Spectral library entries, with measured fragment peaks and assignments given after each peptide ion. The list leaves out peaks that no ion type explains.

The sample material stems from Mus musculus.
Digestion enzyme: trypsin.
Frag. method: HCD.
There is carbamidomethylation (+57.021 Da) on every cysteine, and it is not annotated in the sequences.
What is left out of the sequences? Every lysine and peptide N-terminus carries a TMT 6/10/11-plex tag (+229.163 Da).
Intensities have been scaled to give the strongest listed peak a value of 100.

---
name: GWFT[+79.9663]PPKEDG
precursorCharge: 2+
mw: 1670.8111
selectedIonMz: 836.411
mz: [230.170,287.191,473.269,487.309,620.341,703.376,774.415,787.421,871.470]
rel_int: [53,29,17,9,10,97,33,63,100]
assignment: ["cleaved tag","b1","b2","internal KE","b3","b4-H3PO4","y5","prec-H3PO4²⁺","y6"]
Confidence: confident

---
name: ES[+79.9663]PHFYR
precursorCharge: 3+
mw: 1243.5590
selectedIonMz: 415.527
mz: [102.055,110.072,112.087,120.081,136.076,157.108,158.092,175.119,207.124,230.170,235.118,257.139,283.144,285.135,311.139,311.658,321.155,331.218,331.676,338.182,359.212,360.184,382.868,428.234,468.225,485.250,525.287,605.283,622.309]
rel_int: [3,100,10,18,28,2,14,59,10,47,17,3,15,8,2,28,10,15,9,26,18,6,21,54,6,87,11,2,34]
assignment: ["imm E","imm H","imm R-NH3","imm F","imm Y","y1-H2O","y1-NH3","y1","internal PH-CO","cleaved tag","internal PH","internal HF-CO","internal FY-CO","internal HF","internal FY","y4²⁺","y2-NH3","a1","b4-H3PO4²⁺","y2","b1","y5²⁺","prec-H3PO4³⁺","b2-H3PO4","y3-NH3","y3","b3-H3PO4","y4-NH3","y4"]
Confidence: confident

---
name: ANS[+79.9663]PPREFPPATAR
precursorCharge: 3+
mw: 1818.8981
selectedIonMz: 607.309
mz: [102.055,120.081,158.092,175.119,230.170,273.212,301.207,306.676,415.249,484.271,515.294,522.787,574.646,581.320,604.783,611.322,612.341,619.836,688.369,759.412,888.453,1027.525]
rel_int: [11,5,6,42,47,5,18,6,14,41,5,7,100,4,4,4,23,60,15,14,5,4]
assignment: ["imm E","imm F","y1-NH3","y1","cleaved tag","a1","b1","y6²⁺","b2","b3-H3PO4","y5","y9²⁺","prec-H3PO4³⁺","b4-H3PO4","b8²⁺","y11-NH3²⁺","y6","y11²⁺","b11-H3PO4²⁺","y7","y8","y9-NH3"]
Confidence: confident

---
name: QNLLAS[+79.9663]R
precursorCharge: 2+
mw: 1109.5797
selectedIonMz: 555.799
mz: [112.087,158.092,175.119,230.170,255.109,315.177,330.234,358.228,428.260,472.271,506.809,541.345,585.355,655.388,698.439,769.476]
rel_int: [4,3,6,16,3,2,2,4,2,9,100,1,11,5,6,2]
assignment: ["imm R-NH3","y1-NH3","y1","cleaved tag","y4-NH3²⁺","y3-H3PO4","a1","b1","y4-H3PO4","b2","prec-H3PO4²⁺","y5-H3PO4","b3","y6-H3PO4","b4","b5"]
Confidence: confident